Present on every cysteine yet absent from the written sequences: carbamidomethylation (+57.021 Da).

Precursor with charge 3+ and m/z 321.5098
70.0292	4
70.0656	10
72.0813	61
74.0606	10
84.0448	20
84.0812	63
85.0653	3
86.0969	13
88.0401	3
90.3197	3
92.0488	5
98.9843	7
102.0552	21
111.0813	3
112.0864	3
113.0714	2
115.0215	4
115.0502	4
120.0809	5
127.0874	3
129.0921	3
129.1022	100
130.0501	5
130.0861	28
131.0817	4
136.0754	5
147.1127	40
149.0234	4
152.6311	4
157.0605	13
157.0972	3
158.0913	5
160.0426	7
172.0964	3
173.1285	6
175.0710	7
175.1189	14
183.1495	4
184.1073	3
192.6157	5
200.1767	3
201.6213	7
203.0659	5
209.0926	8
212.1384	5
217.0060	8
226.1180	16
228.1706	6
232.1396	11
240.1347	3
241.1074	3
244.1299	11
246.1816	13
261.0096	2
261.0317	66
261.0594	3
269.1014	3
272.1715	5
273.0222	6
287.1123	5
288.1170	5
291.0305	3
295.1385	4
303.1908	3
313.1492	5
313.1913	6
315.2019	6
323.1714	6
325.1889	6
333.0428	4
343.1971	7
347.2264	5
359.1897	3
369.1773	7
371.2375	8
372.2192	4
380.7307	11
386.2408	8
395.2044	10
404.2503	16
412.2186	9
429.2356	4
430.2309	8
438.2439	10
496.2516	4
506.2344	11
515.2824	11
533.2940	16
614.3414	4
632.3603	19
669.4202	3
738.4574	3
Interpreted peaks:
- 147.1127: y1 +K
- 74.0606: y1++
- 246.1816: y2 +V
- 347.2264: y3 +T
- 404.2503: y4 +G
- 533.2940: y5 +E
- 632.3603: y6 +V
- 380.7307: y7++ +K
- 438.2439: y8++ +D
- 203.0659: b2 +SD
- 430.2309: b4 +KV
- 129.1022: y1-H2O
- 130.0861: y1-NH3
- 228.1706: y2-H2O
- 386.2408: y4-H2O
- 515.2824: y5-H2O
- 614.3414: y6-H2O
- 372.2192: y7-NH3++
- 429.2356: y8-H2O++
- 313.1492: b3-H2O
- 412.2186: b4-H2O
- 175.0710: a2
- 288.1170: EGT internal
- 343.1971: DKV internal
- 72.0813: imm. V
- 84.0448: imm. E-H2O
- 84.0812: imm. K-NH3
- 88.0401: imm. D
- 102.0552: imm. E
Assignment: SDKVEGTVK (99%)
Elemental formula: C40H71N11O16
Backbone bonds with an ion: 8 of 8
Precursor neutral mass: 961.508 Da

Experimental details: Metaproteomics of free-living bacterioplankton (0.2–3 µm) during a North Sea spring phytoplankton bloom, sampled at 7 am and 9 pm on three consecutive days to resolve semi-diurnal changes, plus single morning samples six days before and four days after to capture longer-term changes. Each filter was analysed in replicate by gel fractionation LC-MS/MS. The sample: organism: bacterioplankton community (unclassified bacteria); material: seawater, 0.2-3 µm filter fraction (free-living bacteria); setting: coastal North Sea, 1 m depth, spring phytoplankton bloom; time: sampling day 7; time of day: 9 pm (late); fraction: gel slice 20. Protease: trypsin. The instrument was Q Exactive, and the fragmentation method was HCD.